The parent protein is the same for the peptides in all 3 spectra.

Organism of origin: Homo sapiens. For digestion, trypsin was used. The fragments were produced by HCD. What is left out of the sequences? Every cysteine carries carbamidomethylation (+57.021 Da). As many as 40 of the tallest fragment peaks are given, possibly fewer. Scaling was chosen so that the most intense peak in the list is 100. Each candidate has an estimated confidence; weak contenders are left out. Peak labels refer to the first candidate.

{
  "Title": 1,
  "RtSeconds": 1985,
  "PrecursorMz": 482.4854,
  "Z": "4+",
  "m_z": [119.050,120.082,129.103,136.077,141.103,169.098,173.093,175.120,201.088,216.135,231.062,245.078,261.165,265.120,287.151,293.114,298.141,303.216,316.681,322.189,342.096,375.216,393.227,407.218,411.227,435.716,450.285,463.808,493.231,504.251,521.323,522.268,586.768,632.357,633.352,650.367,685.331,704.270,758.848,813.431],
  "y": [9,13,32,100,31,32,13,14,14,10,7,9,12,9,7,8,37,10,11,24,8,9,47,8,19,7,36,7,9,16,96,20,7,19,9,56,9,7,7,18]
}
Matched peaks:
y_2: 303.216
y_3: 450.285
y_4: 521.323
y_4++: 261.165
y_5: 650.367
y_6: 813.431
y_6++: 407.218
y_9++: 586.768
y_12++: 758.848
b_2: 169.098
b_3: 298.141
b_4: 411.227
b_8++: 435.716
b_9++: 493.231
y_1-H2O: 129.103
y_5-H2O: 632.357
y_5-H2O++: 316.681
a_2: 141.103
internal-AE-CO: 173.093
internal-AE: 201.088
internal-SK: 216.135
internal-DD: 231.062
internal-ED: 245.078
internal-EY-CO: 265.120
internal-EY: 293.114
internal-AFR: 375.216
immonium F: 120.082
immonium Y: 136.077
Interpretation: PAELSKEDDEYEAFRK (99%)

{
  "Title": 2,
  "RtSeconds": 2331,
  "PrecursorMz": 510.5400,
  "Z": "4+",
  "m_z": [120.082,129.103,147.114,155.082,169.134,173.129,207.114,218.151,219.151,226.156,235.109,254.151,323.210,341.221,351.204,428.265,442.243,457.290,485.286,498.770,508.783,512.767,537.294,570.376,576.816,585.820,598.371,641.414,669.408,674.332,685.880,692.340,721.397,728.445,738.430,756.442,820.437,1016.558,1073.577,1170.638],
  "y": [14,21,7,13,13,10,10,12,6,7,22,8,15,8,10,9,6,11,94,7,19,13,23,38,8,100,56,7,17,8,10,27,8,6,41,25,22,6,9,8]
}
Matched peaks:
y_1: 147.114
y_2: 218.151
y_4: 442.243
y_6: 692.340
y_7: 820.437
y_9: 1016.558
y_9++: 508.783
y_10: 1073.577
y_10++: 537.294
y_11: 1170.638
y_11++: 585.820
y_13++: 685.880
y_14++: 721.397
b_4: 428.265
b_5: 485.286
b_6: 598.371
b_7: 669.408
b_8: 756.442
y_1-H2O: 129.103
y_6-H2O: 674.332
y_11-H2O++: 576.816
b_8-H2O: 738.430
a_5: 457.290
a_6: 570.376
a_7: 641.414
a_8: 728.445
internal-PG: 155.082
internal-GPV: 254.151
internal-GLGL: 341.221
internal-PGPV: 351.204
Interpretation: RTGLGLASLPGPVKSYSHAK (90%)

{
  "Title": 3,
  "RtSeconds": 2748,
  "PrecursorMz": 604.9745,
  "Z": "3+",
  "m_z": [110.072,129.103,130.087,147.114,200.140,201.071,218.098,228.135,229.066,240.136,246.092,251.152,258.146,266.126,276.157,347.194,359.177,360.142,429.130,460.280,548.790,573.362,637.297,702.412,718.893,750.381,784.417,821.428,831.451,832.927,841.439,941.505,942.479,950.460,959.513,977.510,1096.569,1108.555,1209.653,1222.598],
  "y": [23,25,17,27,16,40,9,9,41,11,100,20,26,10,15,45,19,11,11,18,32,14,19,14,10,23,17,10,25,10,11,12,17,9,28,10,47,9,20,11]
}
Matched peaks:
y_1: 147.114
y_2: 276.157
y_3: 347.194
y_4: 460.280
y_5: 573.362
y_6: 702.412
y_7: 831.451
y_8: 959.513
y_9: 1096.569
y_9++: 548.790
y_10: 1209.653
y_12++: 718.893
y_13++: 784.417
y_14++: 841.439
b_2: 246.092
y_1-H2O: 129.103
y_1-NH3: 130.087
y_2-H2O: 258.146
y_8-H2O: 941.505
y_8-NH3: 942.479
y_14-NH3++: 832.927
b_2-NH3: 229.066
a_2: 218.098
internal-NI-CO: 200.140
internal-NI: 228.135
internal-LH: 251.152
internal-HQ: 266.126
internal-MNI: 359.177
immonium H: 110.072
Interpretation: MNMNILHQEELIAQ(deam)K (99%)

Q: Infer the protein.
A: SURP and G-patch domain-containing protein 1 (SUGP1, Q8IWZ8).

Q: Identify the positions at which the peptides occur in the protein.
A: MNMNILHQEELIAQK (28-42), RTGLGLASLPGPVKSYSHAK (131-150), PAELSKEDDEYEAFRK (609-624).

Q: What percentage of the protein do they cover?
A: A total of 51 of 645 residues (8%).